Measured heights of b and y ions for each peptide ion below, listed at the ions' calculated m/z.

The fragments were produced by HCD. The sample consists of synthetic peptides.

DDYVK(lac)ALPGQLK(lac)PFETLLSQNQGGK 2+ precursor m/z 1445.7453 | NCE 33
147.113	44	y1
231.061	55	b2
261.156	109	y3
389.214	76	y4
394.124	608	b3
493.193	328	b4
503.257	180	y5
631.316	148	y6
693.309	280	b5
718.348	667	y7
764.346	412	b6
831.432	234	y8
877.430	100	b7
944.516	164	y9
1045.564	143	y10
1174.606	142	y11
1321.675	69	y12
1418.727	999	y13
1618.844	133	y14

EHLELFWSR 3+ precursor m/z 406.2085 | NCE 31
134.058	1	b2(2+)
175.119	176	y1
224.619	46	y3(2+)
262.151	320	y2
267.109	176	b2
298.153	52	y4(2+)
380.193	135	b3
448.230	999	y3
509.235	306	b4
595.299	204	y4
622.320	284	b5
708.383	11	y5
769.388	67	b6

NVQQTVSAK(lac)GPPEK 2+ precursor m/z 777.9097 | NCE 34
147.113	139	y1
214.119	345	b2
342.177	168	b3
373.208	156	y3
470.236	38	b4
470.261	666	y4
527.282	807	y5
727.398	286	y6
798.436	311	y7
885.468	999	y8
984.536	467	y9
1085.584	644	y10
1213.642	354	y11
1341.701	170	y12

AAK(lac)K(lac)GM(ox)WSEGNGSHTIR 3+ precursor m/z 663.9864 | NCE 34
143.081	185	b2
175.119	632	y1
263.658	44	y4(2+)
272.160	138	b4(2+)
288.203	184	y2
335.685	81	y6(2+)
343.198	999	b3
374.189	44	b6(2+)
389.251	272	y3
392.707	47	y7(2+)
421.217	176	y8(2+)
485.739	62	y9(2+)
526.310	260	y4
529.255	170	y10(2+)
543.314	71	b4
600.335	82	b5
613.342	150	y5
622.294	199	y11(2+)
670.363	413	y6
695.812	90	y12(2+)
724.323	508	y13(2+)
747.371	155	b6
784.406	195	y7
824.381	380	y14(2+)
841.427	903	y8
924.439	93	y15(2+)
933.450	42	b7
970.470	604	y9
1057.502	873	y10
1243.581	349	y11
1447.638	68	y13

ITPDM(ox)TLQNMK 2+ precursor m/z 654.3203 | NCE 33
147.113	784	y1
215.139	488	b2
392.196	157	y3
441.215	115	y7(2+)
520.255	183	y4
547.254	999	y9(2+)
597.778	184	y10(2+)
633.339	300	y5
734.387	192	y6
881.422	132	y7
996.449	336	y8
1030.487	244	b9
1093.502	349	y9

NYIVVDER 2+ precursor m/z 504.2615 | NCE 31
175.119	440	y1
259.632	1	y4(2+)
278.114	512	b2
304.162	821	y2
309.166	21	y5(2+)
365.708	2	y6(2+)
391.198	365	b3
419.188	98	y3
490.266	20	b4
518.257	320	y4
589.334	1	b5
617.325	999	y5
730.409	890	y6